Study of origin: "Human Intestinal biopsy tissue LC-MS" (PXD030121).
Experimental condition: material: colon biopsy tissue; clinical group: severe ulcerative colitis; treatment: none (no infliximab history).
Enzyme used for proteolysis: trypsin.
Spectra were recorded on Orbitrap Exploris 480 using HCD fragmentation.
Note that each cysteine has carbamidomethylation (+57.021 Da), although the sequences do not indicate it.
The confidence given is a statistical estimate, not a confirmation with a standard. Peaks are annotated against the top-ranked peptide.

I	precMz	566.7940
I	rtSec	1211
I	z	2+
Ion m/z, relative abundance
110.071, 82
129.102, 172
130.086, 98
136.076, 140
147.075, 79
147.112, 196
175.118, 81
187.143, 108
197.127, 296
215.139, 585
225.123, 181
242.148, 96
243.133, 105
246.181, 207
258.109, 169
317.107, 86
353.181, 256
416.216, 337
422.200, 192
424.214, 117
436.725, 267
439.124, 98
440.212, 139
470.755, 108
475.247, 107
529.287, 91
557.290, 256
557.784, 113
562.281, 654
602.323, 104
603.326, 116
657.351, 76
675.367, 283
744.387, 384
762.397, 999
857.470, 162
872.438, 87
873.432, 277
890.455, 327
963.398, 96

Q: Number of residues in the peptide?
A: Number of residues: 10.

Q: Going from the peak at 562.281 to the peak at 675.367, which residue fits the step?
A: Measured gap 113.086 versus residue mass 113.084: a match to leucine or isoleucine (L/I).

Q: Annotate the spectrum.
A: [(147.112, "y1 +K"), (246.181, "y2 +V"), (475.247, "y4 +ND"), (562.281, "y5 +S"), (675.367, "y6 +L"), (762.397, "y7 +S"), (890.455, "y8 +Q"), (243.133, "b2 +EL"), (129.102, "y1-H2O"), (130.086, "y1-NH3"), (657.351, "y6-H2O"), (744.387, "y7-H2O"), (872.438, "y8-H2O"), (873.432, "y8-NH3"), (436.725, "y8-H2O(2+)"), (225.123, "b2-H2O"), (353.181, "b3-H2O"), (440.212, "b4-H2O"), (215.139, "a2"), (557.784, "parent-H2O(2+)"), (242.148, "internal LQ"), (317.107, "internal SND")]

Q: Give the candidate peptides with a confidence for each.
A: ELQSLSNDVK 0.99

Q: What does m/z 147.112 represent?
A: The annotation at m/z 147.112 is y1, which stands for the last residue (K), charge 1+.